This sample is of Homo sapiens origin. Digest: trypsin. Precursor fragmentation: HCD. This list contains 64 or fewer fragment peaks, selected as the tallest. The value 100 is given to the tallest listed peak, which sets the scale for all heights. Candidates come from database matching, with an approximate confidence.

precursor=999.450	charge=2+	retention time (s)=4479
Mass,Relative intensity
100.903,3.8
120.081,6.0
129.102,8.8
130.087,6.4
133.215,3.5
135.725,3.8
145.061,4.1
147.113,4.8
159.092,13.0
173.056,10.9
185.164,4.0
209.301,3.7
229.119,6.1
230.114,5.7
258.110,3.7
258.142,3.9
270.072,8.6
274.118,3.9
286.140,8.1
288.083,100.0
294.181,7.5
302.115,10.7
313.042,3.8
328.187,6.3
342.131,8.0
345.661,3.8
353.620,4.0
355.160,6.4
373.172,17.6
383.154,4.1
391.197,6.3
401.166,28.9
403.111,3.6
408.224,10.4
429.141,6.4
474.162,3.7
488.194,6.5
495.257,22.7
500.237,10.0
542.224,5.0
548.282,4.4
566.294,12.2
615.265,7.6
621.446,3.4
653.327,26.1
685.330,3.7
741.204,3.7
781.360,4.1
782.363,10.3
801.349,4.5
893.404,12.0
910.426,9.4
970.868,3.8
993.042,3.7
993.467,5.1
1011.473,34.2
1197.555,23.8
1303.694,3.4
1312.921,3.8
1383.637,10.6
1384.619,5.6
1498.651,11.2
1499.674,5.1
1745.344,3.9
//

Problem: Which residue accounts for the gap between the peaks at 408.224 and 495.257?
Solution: Observed 87.033, residue mass 87.032, matched to serine (S).

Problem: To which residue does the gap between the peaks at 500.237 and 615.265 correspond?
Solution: Observed 115.028, residue mass 115.027, matched to aspartate (D).

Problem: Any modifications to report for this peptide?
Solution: Yes. Modification(s): deamidation on Q11.

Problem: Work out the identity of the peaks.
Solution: 147.113 y1 +K | 294.181 y2 +F | 408.224 y3 +N | 495.257 y4 +S | 566.294 y5 +A | 653.327 y6 +S | 782.363 y7 +Q(deam) | 910.426 y8 +Q | 1011.473 y9 +T | 1197.555 y10 +W | 1383.637 y11 +W | 1498.651 y12 +D | 173.056 b2 +DG | 288.083 b3 +D | 401.166 b4 +L | 500.237 b5 +V | 615.265 b6 +D | 801.349 b7 +W | 129.102 y1-H2O | 130.087 y1-NH3 | 391.197 y3-NH3 | 548.282 y5-H2O | 893.404 y8-NH3 | 993.467 y9-H2O | 270.072 b3-H2O | 383.154 b4-H2O | 145.061 a2 | 373.172 a4 | 229.119 int DL | 230.114 int TQ | 258.110 int QQ(deam) | 274.118 int DW-CO | 286.140 int GDL | 302.115 int DW | 328.187 int DLV | 488.194 int DWW | 120.081 imm(F) | 159.092 imm(W)

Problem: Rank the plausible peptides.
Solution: DGDLVDWWTQQ(deam)SASNFK, near certain, 98%

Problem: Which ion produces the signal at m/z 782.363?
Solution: Assignment for m/z 782.363: y7, i.e. the last 7 residues (QSASNFK), charge 1+.

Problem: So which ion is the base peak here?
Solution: m/z 288.083 is b3: the first 3 residues (DGD), charge 1+.

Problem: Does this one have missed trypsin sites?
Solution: No, none.

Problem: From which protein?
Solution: Neprilysin (MME, P08473), residues 600 to 616.